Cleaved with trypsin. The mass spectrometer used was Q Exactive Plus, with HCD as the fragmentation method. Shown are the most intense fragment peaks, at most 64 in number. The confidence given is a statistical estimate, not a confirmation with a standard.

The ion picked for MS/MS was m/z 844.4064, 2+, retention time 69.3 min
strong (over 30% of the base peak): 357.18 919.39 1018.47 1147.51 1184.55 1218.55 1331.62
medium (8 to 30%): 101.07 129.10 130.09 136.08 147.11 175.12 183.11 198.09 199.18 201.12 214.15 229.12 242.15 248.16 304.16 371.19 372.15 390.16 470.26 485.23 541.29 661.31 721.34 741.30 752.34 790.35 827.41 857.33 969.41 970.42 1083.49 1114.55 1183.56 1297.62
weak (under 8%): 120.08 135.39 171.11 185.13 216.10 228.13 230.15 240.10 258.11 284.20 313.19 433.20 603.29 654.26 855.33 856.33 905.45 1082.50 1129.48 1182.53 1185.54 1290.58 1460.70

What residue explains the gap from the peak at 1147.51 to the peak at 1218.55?
Gap: 71.04 | Match: alanine (A) | Residue mass: 71.04

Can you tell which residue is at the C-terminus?
R, arginine.

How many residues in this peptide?
It contains 14 residues.

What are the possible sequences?
#1 VEQIAEVEEVEEER: 0.99

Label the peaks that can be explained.
imm. Q 101.07, y1 175.12, internal IA 185.13, a2 201.12, internal QI-CO 214.15, b2 229.12, internal EQ-H2O 240.10, internal QI 242.15, internal EQ 258.11, y2 304.16, internal QIA 313.19, b3 357.18, internal EQI 371.19, y3 433.20, b4 470.26, b5 541.29, y5 661.31, y12-H2O^2+ 721.34, y6 790.35, y7 919.39, y8 1018.47, y9-H2O 1129.48, y9 1147.51, y10 1218.55, y11 1331.62

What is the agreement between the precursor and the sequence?
The expected m/z is 844.4047, making the error +2.0 ppm.